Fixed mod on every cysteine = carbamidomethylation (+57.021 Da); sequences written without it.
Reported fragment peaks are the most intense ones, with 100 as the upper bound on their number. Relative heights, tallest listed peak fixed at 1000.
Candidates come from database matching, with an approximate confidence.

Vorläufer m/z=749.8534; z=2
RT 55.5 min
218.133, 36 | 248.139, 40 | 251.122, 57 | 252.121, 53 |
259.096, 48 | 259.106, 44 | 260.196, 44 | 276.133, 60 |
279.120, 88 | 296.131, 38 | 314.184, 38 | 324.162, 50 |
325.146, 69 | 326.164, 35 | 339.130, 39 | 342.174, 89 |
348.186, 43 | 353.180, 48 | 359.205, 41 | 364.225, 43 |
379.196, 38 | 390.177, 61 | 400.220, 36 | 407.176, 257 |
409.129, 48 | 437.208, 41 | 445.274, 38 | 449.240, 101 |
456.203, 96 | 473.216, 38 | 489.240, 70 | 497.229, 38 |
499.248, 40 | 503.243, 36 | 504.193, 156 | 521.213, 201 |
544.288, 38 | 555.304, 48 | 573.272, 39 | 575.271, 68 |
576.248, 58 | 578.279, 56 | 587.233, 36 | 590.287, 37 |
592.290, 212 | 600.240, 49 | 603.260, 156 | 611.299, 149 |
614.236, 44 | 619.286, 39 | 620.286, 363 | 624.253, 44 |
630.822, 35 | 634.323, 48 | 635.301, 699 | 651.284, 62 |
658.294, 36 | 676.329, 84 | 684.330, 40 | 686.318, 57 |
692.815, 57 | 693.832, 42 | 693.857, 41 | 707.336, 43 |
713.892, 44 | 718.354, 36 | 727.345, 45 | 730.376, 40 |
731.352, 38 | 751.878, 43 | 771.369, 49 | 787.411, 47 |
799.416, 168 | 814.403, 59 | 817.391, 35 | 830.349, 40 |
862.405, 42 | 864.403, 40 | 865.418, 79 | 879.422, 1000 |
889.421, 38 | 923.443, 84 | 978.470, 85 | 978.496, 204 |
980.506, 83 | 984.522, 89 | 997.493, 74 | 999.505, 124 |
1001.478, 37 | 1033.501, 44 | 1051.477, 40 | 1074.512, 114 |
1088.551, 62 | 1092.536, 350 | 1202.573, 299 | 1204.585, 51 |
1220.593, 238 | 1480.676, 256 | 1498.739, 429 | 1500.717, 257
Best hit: MFQNVMLGETNSK, probability 99%
Formula: C63H103N17O21S2
Calculated mass: 1497.6956 Da
Explained intensity: 52%
Bond coverage: 9 of 12
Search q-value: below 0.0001
Source protein: NADH dehydrogenase subunit M (SAMN05444388_101716, A0A1M5H613)
Protein positions: 419-431
Observed mass: 1497.692 Da
Residues the ladder does not order: M6-L7, N11-K13
Explained peaks: 248.14 -> internal-FQ-28, 251.12 -> a2, 276.13 -> internal-FQ, 279.12 -> b2, 342.17 -> internal-QNV, 348.19 -> y3, 390.18 -> internal-FQN, 407.18 -> b3, 449.24 -> y4, 473.22 -> internal-QNVM, 504.19 -> b4-17, 521.21 -> b4, 578.28 -> y5, 592.29 -> a5, 603.26 -> b5-17, 620.29 -> b5, 635.30 -> y6, 684.33 -> y12^2, 730.38 -> y7-18, 731.35 -> y7-17, 862.41 -> y8-17, 864.40 -> b7, 879.42 -> y8, 978.50 -> y9, 1074.51 -> y10-18, 1092.54 -> y10, 1202.57 -> y11-18, 1220.59 -> y11

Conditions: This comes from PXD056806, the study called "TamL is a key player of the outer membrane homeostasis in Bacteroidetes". Material from Flavobacterium johnsoniae was analysed. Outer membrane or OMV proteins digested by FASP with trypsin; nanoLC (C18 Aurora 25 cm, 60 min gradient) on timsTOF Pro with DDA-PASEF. Sample details: medium: CYE medium. Protease: trypsin. The measurements were made on timsTOF Pro.